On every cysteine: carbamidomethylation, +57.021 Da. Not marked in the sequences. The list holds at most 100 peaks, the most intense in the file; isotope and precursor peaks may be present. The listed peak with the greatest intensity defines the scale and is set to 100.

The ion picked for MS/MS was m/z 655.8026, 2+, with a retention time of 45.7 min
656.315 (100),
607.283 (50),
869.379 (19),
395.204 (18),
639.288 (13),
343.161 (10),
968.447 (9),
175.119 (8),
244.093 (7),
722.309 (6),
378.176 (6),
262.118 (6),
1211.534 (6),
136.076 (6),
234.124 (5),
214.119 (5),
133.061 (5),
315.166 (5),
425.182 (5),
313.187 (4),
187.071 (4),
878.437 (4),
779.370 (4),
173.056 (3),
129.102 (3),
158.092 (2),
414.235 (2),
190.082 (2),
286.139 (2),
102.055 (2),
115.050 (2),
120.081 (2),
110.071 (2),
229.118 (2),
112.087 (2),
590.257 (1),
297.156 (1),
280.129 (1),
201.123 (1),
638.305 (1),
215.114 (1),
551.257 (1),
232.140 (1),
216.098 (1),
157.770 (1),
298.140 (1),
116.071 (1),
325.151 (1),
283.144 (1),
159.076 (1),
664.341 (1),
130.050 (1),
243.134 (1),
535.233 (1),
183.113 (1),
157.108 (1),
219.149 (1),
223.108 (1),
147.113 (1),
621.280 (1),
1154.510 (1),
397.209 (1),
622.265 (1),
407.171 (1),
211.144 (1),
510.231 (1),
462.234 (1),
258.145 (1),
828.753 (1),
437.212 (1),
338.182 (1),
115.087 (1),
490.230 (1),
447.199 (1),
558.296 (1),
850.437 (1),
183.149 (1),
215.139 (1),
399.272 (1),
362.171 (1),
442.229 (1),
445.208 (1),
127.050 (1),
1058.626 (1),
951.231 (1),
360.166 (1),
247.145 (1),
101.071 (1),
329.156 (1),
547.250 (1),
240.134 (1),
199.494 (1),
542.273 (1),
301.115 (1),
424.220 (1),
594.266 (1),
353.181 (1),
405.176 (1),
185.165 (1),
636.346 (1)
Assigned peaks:
  102.06 imm E
  112.09 imm R-NH3
  115.05 int. GG
  120.08 imm F
  129.10 a2
  136.08 imm Y
  157.11 y1-H2O
  158.09 y1-NH3
  159.08 int. GE-CO
  173.06 int. DG
  175.12 y1
  187.07 int. GE
  201.12 int. EV-CO
  214.12 b3
  219.15 int. VF-CO
  229.12 int. EV
  244.09 int. GGE
  247.15 int. VF
  286.14 int. GEV
  315.17 a4
  325.15 b4-H2O
  338.18 y2
  343.16 b4
  362.17 int. VFD
  378.18 y3-NH3
  395.20 y3
  414.24 a5
  424.22 b5-H2O
  442.23 b5
  510.23 y4
  590.26 y5-NH3
  607.28 y5
  722.31 y6
  869.38 y7
  968.45 y8
  1154.51 y10
  1211.53 y11
Possible peptides:
  VGGEVFDPDGYR (0.99)
Calculated monoisotopic mass: 1309.5939 Da
Neutral mass: 1309.591 Da

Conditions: Taxon: Schistosoma mansoni. Sample details: material: esophageal fragment; time: adult, 45 days after mouse infection. Proteolysis: trypsin.